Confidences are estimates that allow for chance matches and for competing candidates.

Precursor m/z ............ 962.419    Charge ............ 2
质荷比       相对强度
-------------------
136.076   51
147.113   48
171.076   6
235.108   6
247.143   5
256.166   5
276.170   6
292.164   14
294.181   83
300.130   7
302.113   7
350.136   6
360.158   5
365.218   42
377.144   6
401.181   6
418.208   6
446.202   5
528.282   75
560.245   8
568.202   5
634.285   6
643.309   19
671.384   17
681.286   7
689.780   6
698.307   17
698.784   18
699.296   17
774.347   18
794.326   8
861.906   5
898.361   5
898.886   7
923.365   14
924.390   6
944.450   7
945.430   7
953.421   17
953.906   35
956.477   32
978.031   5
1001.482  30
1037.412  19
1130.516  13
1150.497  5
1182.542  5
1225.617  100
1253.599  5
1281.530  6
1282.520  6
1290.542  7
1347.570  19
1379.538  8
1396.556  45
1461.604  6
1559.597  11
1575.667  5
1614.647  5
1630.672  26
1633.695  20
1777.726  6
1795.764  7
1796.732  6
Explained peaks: 147.11 -> y1, 294.18 -> y2, 365.22 -> y3, 528.28 -> y4, 643.31 -> y5, 774.35 -> y6, 944.45 -> y8, 1001.48 -> y9, 1130.52 -> y10, 1290.54 -> y11, 1347.57 -> y12, 1461.60 -> y13, 1575.67 -> y14, 1795.76 -> y16, 898.36 -> y16++, 292.16 -> b2, 634.29 -> b6, 794.33 -> b7, 923.37 -> b8, 1037.41 -> b10, 1150.50 -> b11, 1281.53 -> b12, 1396.56 -> b13, 698.78 -> b13++, 1559.60 -> b14, 1630.67 -> b15, 1777.73 -> b16, 276.17 -> y2-H2O, 1614.65 -> y15-H2O, 446.20 -> b4-NH3, 560.25 -> b5-NH3, 1379.54 -> b13-NH3, 689.78 -> b13-H2O++, 953.42 -> parent-H2O++, 953.91 -> parent-NH3++, 235.11 -> YA internal, 350.14 -> DYA internal, 360.16 -> LMD internal, 136.08 -> Imm-Y
Proposed peptide: KYGNNGC[Carbamidomethyl]EGGLMDYAFK
Confidence: 0.99
PTMs: carbamidomethylation on C7 | Theoretical neutral mass: 1922.8291 Da | Cleavages seen: 16 of 16 | Stretches of unproven order: none

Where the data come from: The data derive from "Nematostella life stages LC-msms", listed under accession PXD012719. Origin (species): Nematostella vectensis. Cleaved with trypsin. The instrument in this experiment was Q Exactive; ions were fragmented by HCD.